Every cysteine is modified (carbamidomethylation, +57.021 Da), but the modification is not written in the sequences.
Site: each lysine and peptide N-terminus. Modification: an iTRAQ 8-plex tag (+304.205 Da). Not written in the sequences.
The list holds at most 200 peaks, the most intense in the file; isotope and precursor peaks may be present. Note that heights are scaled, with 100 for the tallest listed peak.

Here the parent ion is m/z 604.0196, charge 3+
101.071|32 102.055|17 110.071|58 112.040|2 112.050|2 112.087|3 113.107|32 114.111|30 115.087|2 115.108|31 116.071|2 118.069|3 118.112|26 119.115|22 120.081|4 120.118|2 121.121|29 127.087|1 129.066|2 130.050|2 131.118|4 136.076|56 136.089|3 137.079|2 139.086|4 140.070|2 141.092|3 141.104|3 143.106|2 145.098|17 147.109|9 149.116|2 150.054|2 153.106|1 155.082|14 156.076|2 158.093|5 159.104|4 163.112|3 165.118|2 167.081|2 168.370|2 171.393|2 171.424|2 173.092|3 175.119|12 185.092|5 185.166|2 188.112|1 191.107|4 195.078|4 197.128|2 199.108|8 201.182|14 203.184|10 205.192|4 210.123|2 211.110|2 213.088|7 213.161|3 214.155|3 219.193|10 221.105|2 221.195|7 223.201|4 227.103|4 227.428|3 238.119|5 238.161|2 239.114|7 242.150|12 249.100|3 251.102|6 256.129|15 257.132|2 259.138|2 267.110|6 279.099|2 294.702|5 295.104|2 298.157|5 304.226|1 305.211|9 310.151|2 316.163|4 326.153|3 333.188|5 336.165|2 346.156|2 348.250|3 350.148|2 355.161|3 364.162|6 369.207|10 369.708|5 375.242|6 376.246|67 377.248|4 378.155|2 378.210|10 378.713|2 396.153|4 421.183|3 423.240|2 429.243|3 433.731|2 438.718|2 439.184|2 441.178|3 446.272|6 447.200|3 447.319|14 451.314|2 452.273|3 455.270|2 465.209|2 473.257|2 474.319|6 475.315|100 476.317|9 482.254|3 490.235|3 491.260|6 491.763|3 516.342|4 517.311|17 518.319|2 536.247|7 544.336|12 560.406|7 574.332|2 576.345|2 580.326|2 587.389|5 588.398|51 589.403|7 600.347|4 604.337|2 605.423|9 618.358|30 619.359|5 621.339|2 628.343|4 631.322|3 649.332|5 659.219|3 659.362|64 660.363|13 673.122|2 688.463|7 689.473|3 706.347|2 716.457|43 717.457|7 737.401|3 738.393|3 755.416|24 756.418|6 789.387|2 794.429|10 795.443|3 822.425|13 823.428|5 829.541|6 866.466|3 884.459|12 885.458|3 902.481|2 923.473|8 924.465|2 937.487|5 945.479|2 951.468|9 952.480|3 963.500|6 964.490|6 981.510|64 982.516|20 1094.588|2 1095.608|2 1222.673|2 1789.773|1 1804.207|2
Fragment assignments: 101.071 [immonium Q], 102.055 [immonium E], 110.071 [immonium H], 112.087 [immonium R-NH3], 113.107 [tag reporter], 114.111 [tag reporter], 115.108 [tag reporter], 118.112 [tag reporter], 119.115 [tag reporter], 120.118 [tag reporter], 121.121 [tag reporter], 145.098 [internal TA-CO], 155.082 [internal TA-H2O], 158.093 [y1-NH3], 173.092 [internal TA], 175.119 [y1], 185.166 [internal VL-CO], 199.108 [internal PE-CO], 213.161 [internal VL], 214.155 [internal LQ-CO], 221.105 [internal HT-H2O], 227.103 [internal PE], 239.114 [internal HT], 242.150 [internal LQ], 249.100 [internal EH-H2O], 259.138 [y2-NH3], 267.110 [internal EH], 305.211 [intact tag], 310.151 [internal HTA], 316.163 [y3-NH3], 333.188 [y3], 348.250 [a1], 364.162 [internal PEH], 369.207 [y7-H2O^2], 369.708 [y7-H2O^2 M+1], 376.246 [b1], 377.248 [b1 M+1], 378.210 [y7^2], 378.713 [y7^2 M+1], 429.243 [y4-NH3], 433.731 [y8-H2O^2], 446.272 [y4], 447.319 [a2], 465.209 [internal PEHT], 475.315 [b2], 476.317 [b2 M+1], 482.254 [y9-H2O^2], 491.260 [y9^2], 491.763 [y9^2 M+1], 517.311 [y5], 518.319 [y5 M+1], 536.247 [internal PEHTA], 560.406 [a3], 588.398 [b3], 589.403 [b3 M+1], 600.347 [y6-H2O], 618.358 [y6], 619.359 [y6 M+1], 649.332 [internal PEHTAL], 659.362 [y12-H2O^2], 688.463 [a4], 716.457 [b4], 717.457 [b4 M+1], 737.401 [y7-H2O], 738.393 [y7-NH3], 755.416 [y7], 756.418 [y7 M+1], 829.541 [b5], 884.459 [y8], 885.458 [y8 M+1], 963.500 [y9-H2O], 964.490 [y9-NH3], 981.510 [y9], 982.516 [y9 M+1], 1094.588 [y10], 1222.673 [y11]
Proposed sequence: AVLQIPEHTALGTR - 0.99
PTMs: only the fixed ones
Share of listed intensity explained: 70%
Cleavages seen: 12 of 13
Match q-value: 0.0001
Residues whose order the peaks leave open: G12-T13

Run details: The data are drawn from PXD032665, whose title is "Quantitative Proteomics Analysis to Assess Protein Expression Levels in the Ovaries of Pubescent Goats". Sample organism: Capra hircus. Conditions of this sample: strain: Anhui white goat; material: ovary; itraq mix: prepubertal and pubertal ovaries. For digestion, trypsin was used. These spectra were measured on Q Exactive HF.